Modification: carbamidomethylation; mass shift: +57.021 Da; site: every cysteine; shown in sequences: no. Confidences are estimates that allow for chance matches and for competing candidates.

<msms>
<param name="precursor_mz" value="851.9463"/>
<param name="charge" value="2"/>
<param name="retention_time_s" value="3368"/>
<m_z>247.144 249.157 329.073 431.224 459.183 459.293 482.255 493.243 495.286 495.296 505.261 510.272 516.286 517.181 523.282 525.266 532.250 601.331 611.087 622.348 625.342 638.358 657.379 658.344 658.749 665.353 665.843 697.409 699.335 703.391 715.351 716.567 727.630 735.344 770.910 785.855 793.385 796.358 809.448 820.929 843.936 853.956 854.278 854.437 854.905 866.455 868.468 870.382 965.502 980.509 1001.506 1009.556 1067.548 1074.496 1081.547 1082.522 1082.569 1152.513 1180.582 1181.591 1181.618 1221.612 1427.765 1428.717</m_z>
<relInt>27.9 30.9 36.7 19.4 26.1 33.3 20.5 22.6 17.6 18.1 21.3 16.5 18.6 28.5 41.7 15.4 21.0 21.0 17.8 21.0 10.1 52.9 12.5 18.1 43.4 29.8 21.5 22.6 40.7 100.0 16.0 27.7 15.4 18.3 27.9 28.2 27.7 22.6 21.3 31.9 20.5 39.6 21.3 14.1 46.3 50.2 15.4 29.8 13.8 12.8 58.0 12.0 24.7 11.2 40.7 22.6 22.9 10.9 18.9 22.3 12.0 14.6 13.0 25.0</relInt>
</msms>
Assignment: YIVFVTNYPLTTSGK (very likely, 90%)
Modified residues: none | Formula: C81H123N17O23 | Calculated monoisotopic mass: 1701.8978 Da | Precursor error: -11.6 ppm | Bond coverage: 5 of 14 | Residues the ladder does not order: Y1-F4, P9-K15
Peak annotations: 703.39 is y7+ | 866.46 is y8+ | 980.51 is y9+ | 1081.55 is y10+ | 523.28 is b4+ | 622.35 is b5+ | 249.16 is a2+

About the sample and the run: Recorded for this sample: organism: Macaca fascicularis; material: sperm. Digest: trypsin. Data were collected on timsTOF Pro.